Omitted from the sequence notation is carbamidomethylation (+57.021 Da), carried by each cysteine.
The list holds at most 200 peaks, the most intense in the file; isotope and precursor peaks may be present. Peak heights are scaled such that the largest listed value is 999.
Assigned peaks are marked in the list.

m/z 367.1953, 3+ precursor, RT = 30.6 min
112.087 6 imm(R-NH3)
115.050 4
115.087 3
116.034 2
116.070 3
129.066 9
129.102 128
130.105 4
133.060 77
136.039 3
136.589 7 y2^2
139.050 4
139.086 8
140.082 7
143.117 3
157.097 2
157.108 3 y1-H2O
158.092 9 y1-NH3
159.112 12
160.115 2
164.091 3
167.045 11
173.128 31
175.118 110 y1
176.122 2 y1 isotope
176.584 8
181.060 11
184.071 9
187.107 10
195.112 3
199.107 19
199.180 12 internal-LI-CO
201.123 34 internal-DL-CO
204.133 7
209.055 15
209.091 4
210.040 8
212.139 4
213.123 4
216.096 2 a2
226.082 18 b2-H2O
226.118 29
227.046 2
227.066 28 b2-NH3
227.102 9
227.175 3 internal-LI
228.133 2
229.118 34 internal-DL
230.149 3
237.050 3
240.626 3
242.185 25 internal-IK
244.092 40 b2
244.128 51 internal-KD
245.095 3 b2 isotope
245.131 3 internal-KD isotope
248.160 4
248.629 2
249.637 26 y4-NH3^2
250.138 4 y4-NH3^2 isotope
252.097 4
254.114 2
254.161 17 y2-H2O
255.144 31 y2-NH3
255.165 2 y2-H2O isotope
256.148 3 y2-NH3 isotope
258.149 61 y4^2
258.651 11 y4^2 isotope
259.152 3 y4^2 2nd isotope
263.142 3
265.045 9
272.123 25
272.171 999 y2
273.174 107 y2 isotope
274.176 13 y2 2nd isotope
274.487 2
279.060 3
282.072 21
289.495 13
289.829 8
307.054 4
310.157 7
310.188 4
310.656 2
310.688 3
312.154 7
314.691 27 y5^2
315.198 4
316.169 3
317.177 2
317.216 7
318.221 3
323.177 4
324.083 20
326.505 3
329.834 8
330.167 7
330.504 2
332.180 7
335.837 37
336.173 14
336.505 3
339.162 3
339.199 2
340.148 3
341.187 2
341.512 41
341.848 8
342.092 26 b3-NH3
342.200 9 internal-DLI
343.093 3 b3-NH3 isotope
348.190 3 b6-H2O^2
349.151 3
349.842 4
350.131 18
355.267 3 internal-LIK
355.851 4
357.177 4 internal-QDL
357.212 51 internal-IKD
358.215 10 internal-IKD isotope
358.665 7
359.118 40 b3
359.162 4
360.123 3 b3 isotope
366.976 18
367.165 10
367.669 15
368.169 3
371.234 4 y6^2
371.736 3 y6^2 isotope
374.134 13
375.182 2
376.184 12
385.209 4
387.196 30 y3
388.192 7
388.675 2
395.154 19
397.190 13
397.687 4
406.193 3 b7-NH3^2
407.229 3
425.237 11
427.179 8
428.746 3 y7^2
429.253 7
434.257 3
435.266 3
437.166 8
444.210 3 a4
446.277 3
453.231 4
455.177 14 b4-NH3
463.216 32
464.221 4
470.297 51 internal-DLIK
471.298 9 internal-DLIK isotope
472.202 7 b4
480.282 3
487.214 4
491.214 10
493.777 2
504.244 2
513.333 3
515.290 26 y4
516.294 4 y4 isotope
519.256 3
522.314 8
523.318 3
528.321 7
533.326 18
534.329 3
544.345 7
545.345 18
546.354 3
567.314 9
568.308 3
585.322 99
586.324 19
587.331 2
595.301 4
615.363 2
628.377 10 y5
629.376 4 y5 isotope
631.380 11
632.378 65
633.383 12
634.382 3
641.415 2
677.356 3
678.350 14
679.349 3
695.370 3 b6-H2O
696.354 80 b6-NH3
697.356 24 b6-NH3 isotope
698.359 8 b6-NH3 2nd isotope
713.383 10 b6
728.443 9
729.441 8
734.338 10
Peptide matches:
* DQDLIKDPR: very high
PTMs: none
Chemical formula: C46H78N14O17
Precursor mass error: -2.6 ppm
Cleavages seen: 7 of 8
Protein's organism: Homo sapiens
Order not fixed by the main ion series: D1-Q2

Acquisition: Species sampled: Homo sapiens. Proteins were subjected to digestion with trypsin. Spectra were acquired by HCD fragmentation.